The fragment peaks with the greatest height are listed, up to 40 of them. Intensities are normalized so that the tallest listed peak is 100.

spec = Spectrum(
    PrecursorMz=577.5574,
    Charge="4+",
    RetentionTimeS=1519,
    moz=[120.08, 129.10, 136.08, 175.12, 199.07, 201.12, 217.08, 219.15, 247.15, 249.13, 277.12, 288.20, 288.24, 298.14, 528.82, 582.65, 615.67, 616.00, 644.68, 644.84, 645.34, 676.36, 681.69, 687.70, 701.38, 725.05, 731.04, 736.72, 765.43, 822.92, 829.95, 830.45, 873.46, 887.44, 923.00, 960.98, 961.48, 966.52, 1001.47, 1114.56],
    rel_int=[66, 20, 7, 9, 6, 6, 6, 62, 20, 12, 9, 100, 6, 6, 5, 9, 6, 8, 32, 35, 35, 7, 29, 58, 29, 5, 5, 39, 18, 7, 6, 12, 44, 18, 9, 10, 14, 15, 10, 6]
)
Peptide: VFESVSEKLGVGRNETTADLR
Reliability: confident
Elemental formula: C98H163N29O35
Calculated mass: 2306.1866 Da
Error: +6.0 ppm
Explained intensity: 79%
Cleavages seen: 11 of 20
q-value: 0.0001
Source protein: NADH-quinone oxidoreductase subunit E (SAMN02745219_03255, A0A1M6LVU2)
Protein positions: 100-120
Neutral mass: 2306.200 Da
Fragment annotation:
  175.12 y1
  288.20 y2
  644.84 y12²⁺
  701.38 y13²⁺
  765.43 y14²⁺
  829.95 y15²⁺
  873.46 y16²⁺
  582.65 y16³⁺
  923.00 y17²⁺
  615.67 y17³⁺
  966.52 y18²⁺
  644.68 y18³⁺
  687.70 y19³⁺
  736.72 y20³⁺
  247.15 b2
  1114.56 y10-H2O
  219.15 a2
  199.07 internal ES-H2O
  217.08 internal ES
  249.13 internal FE-CO
  277.12 internal FE
  120.08 immonium F
  616.00 y17³⁺ iso1
  645.34 y12²⁺ iso1

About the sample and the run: Sample origin: Desulfofundulus sp. TPOSR. The sample: strain: TPOSR (DSM 110707); genome: GCF_011393055.1; material: cells; treatment: lactate (20 mM) as electron donor; time: mid-exponential phase. Proteolysis: trypsin. Spectra from Orbitrap Exploris 480, fragmentation method HCD.